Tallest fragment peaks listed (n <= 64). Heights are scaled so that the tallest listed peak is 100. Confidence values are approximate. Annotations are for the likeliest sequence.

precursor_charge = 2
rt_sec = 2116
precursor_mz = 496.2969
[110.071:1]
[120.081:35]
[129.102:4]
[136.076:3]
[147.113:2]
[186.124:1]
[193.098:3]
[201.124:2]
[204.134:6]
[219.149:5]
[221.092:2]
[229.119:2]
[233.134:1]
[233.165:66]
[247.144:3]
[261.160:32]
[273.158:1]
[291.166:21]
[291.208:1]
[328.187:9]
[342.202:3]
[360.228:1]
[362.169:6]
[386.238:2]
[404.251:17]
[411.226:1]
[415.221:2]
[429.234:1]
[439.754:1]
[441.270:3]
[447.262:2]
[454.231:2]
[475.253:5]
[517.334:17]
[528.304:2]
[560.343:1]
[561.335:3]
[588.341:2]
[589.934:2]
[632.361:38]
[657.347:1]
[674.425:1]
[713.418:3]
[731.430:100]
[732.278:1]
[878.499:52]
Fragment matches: y_1 +K 147.11, y_2 +G 204.13, y_3 +S 291.17, y_4 +L 404.25, y_5 +I 517.33, y_6 +D 632.36, y_7 +V 731.43, y_8 +F 878.50, y_8(2+) 439.75, b_2 +IF 261.16, b_3 +V 360.23, b_4 +D 475.25, b_5 +I 588.34, y_1-18 129.10, y_2-18 186.12, y_3-18 273.16, y_4-18 386.24, y_7-18 713.42, a_2 233.17, a_4 447.26, a_5 560.34, int LS 201.12, int FV-28 219.15, int DI 229.12, int FV 247.14, int VDI 328.19, int DIL 342.20, int FVD 362.17, int DILS 429.23, int VDIL 441.27, F immonium 120.08
Leading candidate: IFVDILSGK, very high, 99%
Monoisotopic mass: 990.5750 Da; Mass error: +4.3 ppm; Protein: Anthranilate phosphoribosyltransferase (trpD, F0RA52); Measured neutral mass: 990.579 Da; Order taken from the database: none

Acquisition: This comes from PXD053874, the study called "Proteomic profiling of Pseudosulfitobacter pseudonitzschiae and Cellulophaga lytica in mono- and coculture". The study's record names Cellulophaga lytica and Pseudosulfitobacter pseudonitzschiae. Sample details: material: cells from agar colonies; medium: RMAR agar (1.2% agar). Digestion of the proteins employed trypsin. The peptide ions were fragmented by HCD; the mass spectrometer was Orbitrap Exploris 480.